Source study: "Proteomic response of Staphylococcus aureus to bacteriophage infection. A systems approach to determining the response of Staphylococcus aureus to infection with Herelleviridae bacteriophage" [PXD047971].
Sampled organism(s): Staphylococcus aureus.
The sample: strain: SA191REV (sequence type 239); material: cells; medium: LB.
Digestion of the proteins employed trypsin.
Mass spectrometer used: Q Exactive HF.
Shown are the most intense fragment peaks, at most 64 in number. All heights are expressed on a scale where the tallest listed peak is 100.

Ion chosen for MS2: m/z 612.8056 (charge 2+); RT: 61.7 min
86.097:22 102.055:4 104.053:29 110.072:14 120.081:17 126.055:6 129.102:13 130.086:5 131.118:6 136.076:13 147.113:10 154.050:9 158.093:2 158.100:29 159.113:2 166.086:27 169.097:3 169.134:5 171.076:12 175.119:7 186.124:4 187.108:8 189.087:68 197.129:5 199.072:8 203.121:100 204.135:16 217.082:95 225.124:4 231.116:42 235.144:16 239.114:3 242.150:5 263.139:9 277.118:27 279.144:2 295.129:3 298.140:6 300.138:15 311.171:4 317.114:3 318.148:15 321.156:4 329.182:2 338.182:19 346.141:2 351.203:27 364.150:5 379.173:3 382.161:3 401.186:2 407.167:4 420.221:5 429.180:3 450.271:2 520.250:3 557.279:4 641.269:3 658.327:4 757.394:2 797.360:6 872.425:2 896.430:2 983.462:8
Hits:
1. IQSVGVMGDYR (prob. 85%)
2. something unlisted (prob. 15%)
Mass error: -0.2 ppm
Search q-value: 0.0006
Organism: Staphylococcus aureus
Specificity: one end was not made by the enzyme
Residues the ladder does not order: I1-Q2, G5-V6, M7-D9
Explained peaks: 175.119 = y1; 338.182 = y2; 641.269 = y5; 797.360 = y7; 896.430 = y8; 983.462 = y9; 242.150 = b2; 329.182 = b3; 158.093 = y1-17; 321.156 = y2-17; 225.124 = b2-17; 311.171 = b3-18; 86.097 = imm(L/I); 104.053 = imm(M); 136.076 = imm(Y)